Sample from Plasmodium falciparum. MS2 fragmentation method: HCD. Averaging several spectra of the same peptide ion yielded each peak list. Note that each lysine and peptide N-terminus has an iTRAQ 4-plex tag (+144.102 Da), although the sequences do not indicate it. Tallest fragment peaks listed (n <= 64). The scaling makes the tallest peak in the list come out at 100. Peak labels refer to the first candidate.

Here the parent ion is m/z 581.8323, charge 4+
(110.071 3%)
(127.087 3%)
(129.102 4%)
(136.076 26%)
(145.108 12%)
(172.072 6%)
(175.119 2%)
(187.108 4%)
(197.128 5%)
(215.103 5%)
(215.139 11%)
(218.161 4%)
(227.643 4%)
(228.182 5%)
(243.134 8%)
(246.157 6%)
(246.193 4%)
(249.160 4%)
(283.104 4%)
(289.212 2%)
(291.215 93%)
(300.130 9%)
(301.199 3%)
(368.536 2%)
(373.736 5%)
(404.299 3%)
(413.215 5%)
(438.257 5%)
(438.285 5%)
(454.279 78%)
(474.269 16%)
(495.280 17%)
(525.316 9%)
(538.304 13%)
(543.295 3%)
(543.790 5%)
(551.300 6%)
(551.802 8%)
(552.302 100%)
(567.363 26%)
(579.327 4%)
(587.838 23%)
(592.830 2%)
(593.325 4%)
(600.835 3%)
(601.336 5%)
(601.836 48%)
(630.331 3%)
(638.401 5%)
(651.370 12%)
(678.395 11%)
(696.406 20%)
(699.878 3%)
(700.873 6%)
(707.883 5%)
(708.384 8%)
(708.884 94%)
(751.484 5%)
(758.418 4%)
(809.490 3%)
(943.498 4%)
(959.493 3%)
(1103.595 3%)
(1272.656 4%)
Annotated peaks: y1 +K at 291.215, y2 +Y at 454.279, y2²⁺ at 227.643, y3 +L at 567.363, y4 +E at 696.406, y5 +I at 809.490, b1 +T at 246.157, b3 +LD at 474.269, b4²⁺ +K at 373.736, b5²⁺ +E at 438.257, b6²⁺ +N at 495.280, b7 +N at 1103.595, b7²⁺ at 552.302, b8²⁺ +V at 601.836, b9²⁺ +V at 651.370, b10²⁺ +D at 708.884, b11²⁺ +V at 758.418, y4-H2O at 678.395, b7-H2O²⁺ at 543.295, b7-NH3²⁺ at 543.790, b8-H2O²⁺ at 592.830, b8-NH3²⁺ at 593.325, b10-H2O²⁺ at 699.878, a1 at 218.161, int(VD-CO) at 187.108, int(VD) at 215.103, int(IE-CO) at 215.139, int(IE) at 243.134, int(KENN) at 630.331, immonium Y at 136.076, cleaved tag at 145.108
Call: TLDKENNVVDVIELYK
Confidence: confident, 99%
Next best: none close
PTMs: only the fixed ones
Calculated monoisotopic mass: 2323.3000 Da
Backbone bonds with an ion: 14 of 15
Species: Plasmodium falciparum
Residues the ladder does not order: L2-D3